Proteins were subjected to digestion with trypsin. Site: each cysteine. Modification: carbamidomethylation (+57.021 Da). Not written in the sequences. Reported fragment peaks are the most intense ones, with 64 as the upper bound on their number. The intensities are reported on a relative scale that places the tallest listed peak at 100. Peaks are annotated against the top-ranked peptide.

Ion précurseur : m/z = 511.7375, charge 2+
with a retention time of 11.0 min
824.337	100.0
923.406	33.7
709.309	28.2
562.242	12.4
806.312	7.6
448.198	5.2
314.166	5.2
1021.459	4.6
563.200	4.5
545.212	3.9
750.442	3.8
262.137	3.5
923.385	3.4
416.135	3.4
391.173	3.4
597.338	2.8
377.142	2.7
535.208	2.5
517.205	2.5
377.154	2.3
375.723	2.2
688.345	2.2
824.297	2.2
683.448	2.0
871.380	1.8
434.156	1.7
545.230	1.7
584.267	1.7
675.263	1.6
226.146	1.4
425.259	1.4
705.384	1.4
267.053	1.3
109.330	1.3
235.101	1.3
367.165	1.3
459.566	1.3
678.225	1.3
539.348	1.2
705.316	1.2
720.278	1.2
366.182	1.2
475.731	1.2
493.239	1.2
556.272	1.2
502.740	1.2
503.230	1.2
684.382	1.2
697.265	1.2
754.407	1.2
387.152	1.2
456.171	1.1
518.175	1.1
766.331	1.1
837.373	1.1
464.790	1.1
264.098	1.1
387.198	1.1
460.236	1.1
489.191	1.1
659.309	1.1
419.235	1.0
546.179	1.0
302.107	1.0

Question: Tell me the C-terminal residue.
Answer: Lysine (K)

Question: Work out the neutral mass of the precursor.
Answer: In daltons, 1021.460, from (m/z − 1.00728) × 2.

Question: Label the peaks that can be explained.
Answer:
262.14 y2 +DK
391.17 y3 +E
448.20 y4 +G
562.24 y5 +N
709.31 y6 +F
824.34 y7 +D
923.41 y8 +V
314.17 b3 +VVD
545.21 y5-NH3
502.74 prec-H2O 2+
503.23 prec-NH3 2+
377.14 DFN internal
416.14 NGED internal

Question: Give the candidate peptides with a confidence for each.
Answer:
* VVDFNGEDK [very high, 99%]